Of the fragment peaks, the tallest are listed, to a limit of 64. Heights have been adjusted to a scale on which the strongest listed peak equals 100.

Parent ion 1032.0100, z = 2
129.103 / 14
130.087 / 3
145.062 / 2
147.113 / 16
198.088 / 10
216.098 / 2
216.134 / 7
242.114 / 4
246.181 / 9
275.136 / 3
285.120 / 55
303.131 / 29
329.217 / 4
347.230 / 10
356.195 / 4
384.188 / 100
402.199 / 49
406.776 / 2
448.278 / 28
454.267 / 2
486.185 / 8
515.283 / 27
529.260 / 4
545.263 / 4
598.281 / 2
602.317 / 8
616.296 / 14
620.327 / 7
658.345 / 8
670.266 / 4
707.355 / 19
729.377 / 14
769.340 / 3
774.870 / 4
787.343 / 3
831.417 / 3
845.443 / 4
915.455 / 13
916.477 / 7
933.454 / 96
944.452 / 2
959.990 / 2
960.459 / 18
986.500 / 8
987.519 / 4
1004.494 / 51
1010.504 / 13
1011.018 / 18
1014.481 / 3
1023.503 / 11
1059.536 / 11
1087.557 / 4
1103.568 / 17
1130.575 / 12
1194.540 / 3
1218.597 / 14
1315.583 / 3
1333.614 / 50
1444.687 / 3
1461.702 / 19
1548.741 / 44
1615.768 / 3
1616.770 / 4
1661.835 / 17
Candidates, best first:
* [Carbamyl]-TASVLSKDDVAPESGDTTVK 99%
Mods: carbamylation on the N-terminus | Monoisotopic mass: 2062.0066 Da | Precursor error: -0.6 ppm | Protein match: Ribosomal L1 domain-containing protein 1 (RSL1D1, O76021) | Location: 312-331 | Species: Homo sapiens | Measured neutral mass: 2062.005 Da | Order not shown by the fragments: P12-E13, G15-D16
Identified fragments:
129.103 / 14 "y(1)-18"
130.087 / 3 "y(1)-17"
145.062 / 2 "b(1)"
147.113 / 16 "y(1)"
198.088 / 10 "b(2)-18"
216.098 / 2 "b(2)"
216.134 / 7 "int. SK"
242.114 / 4 "?"
246.181 / 9 "y(2)"
275.136 / 3 "a(3)"
285.120 / 55 "b(3)-18"
303.131 / 29 "b(3)"
329.217 / 4 "y(3)-18"
347.230 / 10 "y(3)"
356.195 / 4 "?"
384.188 / 100 "b(4)-18"
402.199 / 49 "b(4)"
406.776 / 2 "?"
448.278 / 28 "y(4)"
454.267 / 2 "?"
486.185 / 8 "int. PESGD"
515.283 / 27 "b(5)"
529.260 / 4 "?"
545.263 / 4 "?"
598.281 / 2 "?"
602.317 / 8 "b(6)"
616.296 / 14 "?"
620.327 / 7 "y(6)"
658.345 / 8 "?"
670.266 / 4 "?"
707.355 / 19 "y(7)"
729.377 / 14 "?"
769.340 / 3 "?"
774.870 / 4 "y(15)^2+"
787.343 / 3 "?"
831.417 / 3 "y(16)^2+"
845.443 / 4 "b(8)"
915.455 / 13 "y(9)-18"
916.477 / 7 "?"
933.454 / 96 "y(9)"
944.452 / 2 "?"
959.990 / 2 "y(19)^2+"
960.459 / 18 "b(9)"
986.500 / 8 "?"
987.519 / 4 "?"
1004.494 / 51 "y(10)"
1010.504 / 13 "?"
1011.018 / 18 "?"
1014.481 / 3 "?"
1023.503 / 11 "parent-17^2+"
1059.536 / 11 "b(10)"
1087.557 / 4 "?"
1103.568 / 17 "y(11)"
1130.575 / 12 "b(11)"
1194.540 / 3 "?"
1218.597 / 14 "y(12)"
1315.583 / 3 "?"
1333.614 / 50 "y(13)"
1444.687 / 3 "y(14)-17"
1461.702 / 19 "y(14)"
1548.741 / 44 "y(15)"
1615.768 / 3 "b(16)"
1616.770 / 4 "b(16) isotope"
1661.835 / 17 "y(16)"

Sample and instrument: Source species: Homo sapiens. Sample details: strain: HEK293T; material: cells; method: Q Exactive, data-dependent MS/MS. The digestion used trypsin. These are HCD spectra.